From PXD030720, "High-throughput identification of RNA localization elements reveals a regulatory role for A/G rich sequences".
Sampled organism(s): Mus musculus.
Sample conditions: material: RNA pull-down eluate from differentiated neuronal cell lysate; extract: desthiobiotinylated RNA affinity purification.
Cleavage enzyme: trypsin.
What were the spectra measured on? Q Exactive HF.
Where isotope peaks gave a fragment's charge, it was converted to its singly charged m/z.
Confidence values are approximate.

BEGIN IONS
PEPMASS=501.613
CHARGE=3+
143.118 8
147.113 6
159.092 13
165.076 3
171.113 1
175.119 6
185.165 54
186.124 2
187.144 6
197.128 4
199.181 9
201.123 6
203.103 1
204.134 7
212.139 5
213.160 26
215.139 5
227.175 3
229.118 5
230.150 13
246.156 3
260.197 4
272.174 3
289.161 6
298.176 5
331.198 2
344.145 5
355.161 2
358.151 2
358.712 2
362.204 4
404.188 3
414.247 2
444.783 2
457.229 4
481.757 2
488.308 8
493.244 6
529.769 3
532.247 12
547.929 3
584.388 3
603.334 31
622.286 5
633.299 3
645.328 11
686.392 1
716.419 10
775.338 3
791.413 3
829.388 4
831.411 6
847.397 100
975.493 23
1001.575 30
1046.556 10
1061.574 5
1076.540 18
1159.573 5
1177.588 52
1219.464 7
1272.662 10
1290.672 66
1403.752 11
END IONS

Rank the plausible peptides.
1. VLITTKPQEMGTGK - 99%

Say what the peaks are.
y1 147.113, a2 185.165, y2-H2O 186.124, int. IT-CO 187.144, int. IT-H2O 197.128, int. LI-CO 199.181, int. TT 203.103, y2 204.134, int. TK-H2O 212.139, b2 213.160, int. IT 215.139, int. LI 227.175, int. TK 230.150, int. TTK 331.198, int. PQE 355.161, y4 362.204, y5 493.244, y10-H2O^2+ 529.769, y6 622.286, y8-H2O 829.388, y8 847.397, y9 975.493, y10 1076.540, y11-H2O 1159.573, y11 1177.588, y12-H2O 1272.662, y12 1290.672, y13 1403.752

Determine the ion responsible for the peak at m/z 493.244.
The annotation at m/z 493.244 is y5, which stands for the last 5 residues (MGTGK), charge 1+.